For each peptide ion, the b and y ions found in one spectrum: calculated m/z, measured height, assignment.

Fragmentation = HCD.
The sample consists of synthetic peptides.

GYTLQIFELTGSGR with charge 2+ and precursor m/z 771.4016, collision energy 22
175.119 | 2 [y1]
221.092 | 6 [b2]
232.140 | 7 [y2]
319.172 | 8 [y3]
322.140 | 28 [b3]
376.194 | 32 [y4]
435.224 | 15 [b4]
477.242 | 31 [y5]
554.293 | 7 [y10^2+]
563.282 | 19 [b5]
590.326 | 20 [y6]
610.835 | 11 [y11^2+]
661.359 | 14 [y12^2+]
676.366 | 37 [b6]
719.368 | 29 [y7]
823.435 | 11 [b7]
866.437 | 100 [y8]
952.477 | 10 [b8]
979.521 | 63 [y9]
1065.562 | 10 [b9]
1107.579 | 53 [y10]
1166.609 | 11 [b10]
1220.663 | 10 [y11]
1223.631 | 2 [b11]
1310.663 | 3 [b12]
1321.711 | 4 [y12]

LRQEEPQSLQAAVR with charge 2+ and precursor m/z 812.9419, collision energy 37
175.119 | 43 [y1]
270.192 | 17 [b2]
274.187 | 4 [y2]
345.224 | 8 [y3]
398.251 | 7 [b3]
416.262 | 8 [y4]
441.227 | 2 [b7^2+]
484.743 | 13 [b8^2+]
527.294 | 25 [b4]
541.285 | 3 [b9^2+]
544.320 | 8 [y5]
605.315 | 9 [b10^2+]
640.833 | 10 [b11^2+]
656.336 | 39 [b5]
657.404 | 3 [y6]
744.436 | 9 [y7]
756.400 | 7 [y13^2+]
872.495 | 5 [y8]
881.448 | 8 [b7]
968.480 | 13 [b8]
969.548 | 100 [y9]
1081.564 | 15 [b9]
1098.590 | 23 [y10]
1209.622 | 10 [b10]
1227.633 | 15 [y11]
1280.659 | 4 [b11]
1351.696 | 8 [b12]
1355.691 | 23 [y12]
1450.765 | 7 [b13]

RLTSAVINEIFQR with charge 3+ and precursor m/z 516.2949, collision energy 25
175.119 | 7 [y1]
282.169 | 1 [y4^2+]
303.178 | 7 [y2]
314.692 | 5 [b6^2+]
371.235 | 6 [b7^2+]
371.240 | 6 [b3]
403.711 | 8 [y6^2+]
428.256 | 4 [b8^2+]
450.246 | 55 [y3]
460.253 | 8 [y7^2+]
492.777 | 16 [b9^2+]
529.309 | 33 [b5]
563.330 | 36 [y4]
628.378 | 100 [b6]
692.373 | 24 [y5]
741.462 | 32 [b7]
806.416 | 50 [y6]
855.505 | 9 [b8]
919.500 | 8 [y7]
984.547 | 12 [b9]